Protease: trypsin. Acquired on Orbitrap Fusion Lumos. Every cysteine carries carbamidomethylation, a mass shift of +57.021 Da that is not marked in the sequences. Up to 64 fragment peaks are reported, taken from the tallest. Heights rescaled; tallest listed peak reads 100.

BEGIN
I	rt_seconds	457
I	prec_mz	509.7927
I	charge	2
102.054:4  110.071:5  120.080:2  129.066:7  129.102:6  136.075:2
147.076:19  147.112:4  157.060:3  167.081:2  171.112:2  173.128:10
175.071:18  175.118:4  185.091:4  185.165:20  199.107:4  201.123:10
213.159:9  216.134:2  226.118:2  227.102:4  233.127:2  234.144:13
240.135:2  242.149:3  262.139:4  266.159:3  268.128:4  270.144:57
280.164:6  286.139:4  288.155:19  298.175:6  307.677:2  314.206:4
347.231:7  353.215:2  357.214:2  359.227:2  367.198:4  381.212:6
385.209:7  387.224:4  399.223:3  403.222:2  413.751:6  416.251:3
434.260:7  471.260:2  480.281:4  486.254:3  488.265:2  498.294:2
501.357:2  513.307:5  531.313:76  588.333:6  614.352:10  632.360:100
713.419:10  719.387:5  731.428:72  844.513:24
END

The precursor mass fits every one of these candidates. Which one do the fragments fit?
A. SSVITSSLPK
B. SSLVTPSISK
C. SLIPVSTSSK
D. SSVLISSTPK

SSLVTPSISK (B). The matched b and y ions number 8 for A, 13 for B, 4 for C and 5 for D.

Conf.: 99%
Fragment matches: 129.102 = y1-H2O | 147.076 = a2 | 147.112 = y1 | 157.060 = b2-H2O | 167.081 = int(PS-H2O) | 171.112 = int(TP-CO) | 173.128 = int(SL-CO) | 175.071 = b2 | 185.091 = int(PS) | 185.165 = int(LV-CO) | 199.107 = int(TP) | 201.123 = int(SL) | 213.159 = int(LV) | 216.134 = y2-H2O | 234.144 = y2 | 266.159 = y5(2+) | 268.128 = int(TPS-H2O) | 270.144 = b3-H2O | 280.164 = int(VTP-H2O) | 286.139 = int(TPS) | 288.155 = b3 | 298.175 = int(VTP) | 307.677 = y6-H2O(2+) | 314.206 = int(LVT) | 347.231 = y3 | 357.214 = y7-H2O(2+) | 359.227 = a4 | 385.209 = int(VTPS) | 387.224 = b4 | 399.223 = int(TPSI) | 413.751 = y8-H2O(2+) | 416.251 = y4-H2O | 434.260 = y4 | 488.265 = b5 | 513.307 = y5-H2O | 531.313 = y5 | 614.352 = y6-H2O | 632.360 = y6 | 713.419 = y7-H2O | 731.428 = y7 | 844.513 = y8